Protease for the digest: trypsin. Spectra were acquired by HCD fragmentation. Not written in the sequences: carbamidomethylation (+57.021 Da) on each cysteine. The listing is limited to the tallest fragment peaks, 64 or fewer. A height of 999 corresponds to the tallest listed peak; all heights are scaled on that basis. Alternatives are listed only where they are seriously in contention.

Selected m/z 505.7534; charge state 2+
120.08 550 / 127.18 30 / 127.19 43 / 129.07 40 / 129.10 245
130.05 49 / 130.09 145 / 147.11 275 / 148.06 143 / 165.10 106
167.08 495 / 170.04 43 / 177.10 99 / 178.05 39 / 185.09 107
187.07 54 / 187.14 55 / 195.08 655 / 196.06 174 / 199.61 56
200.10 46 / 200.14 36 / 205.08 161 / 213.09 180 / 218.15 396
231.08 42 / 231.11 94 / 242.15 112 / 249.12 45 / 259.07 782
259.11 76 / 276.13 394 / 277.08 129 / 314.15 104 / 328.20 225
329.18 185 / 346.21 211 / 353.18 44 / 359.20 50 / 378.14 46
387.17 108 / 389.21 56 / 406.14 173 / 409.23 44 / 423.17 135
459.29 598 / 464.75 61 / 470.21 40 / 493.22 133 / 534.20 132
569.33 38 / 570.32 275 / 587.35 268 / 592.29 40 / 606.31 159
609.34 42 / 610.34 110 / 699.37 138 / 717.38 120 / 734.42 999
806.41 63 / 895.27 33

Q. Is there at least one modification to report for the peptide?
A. Yes, record oxidation on M2.

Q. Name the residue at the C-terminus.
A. K (lysine).

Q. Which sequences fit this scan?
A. EM[+15.9949]FQLQAK
Assignment confidence: 0.99

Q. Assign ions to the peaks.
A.
- 734.42: y6
- 259.07: b2-H2O
- 459.29: y4
- 120.08: immonium F
- 218.15: y2
- 276.13: FQ internal
- 147.11: y1
- 570.32: y5-NH3
- 587.35: y5
- 129.10: y1-H2O
- 328.20: y3-H2O
- 346.21: y3
- 329.18: y3-NH3
- 213.09: b2-CH4SO
- 406.14: b3-H2O
- 130.09: y1-NH3
- 423.17: M[+15.9949]FQ internal
- 534.20: b4-H2O
- 277.08: b2
- 242.15: QL internal
- 389.21: FQL internal
- 359.20: y6-NH3++
- 200.10: QA internal
- 200.14: y2-H2O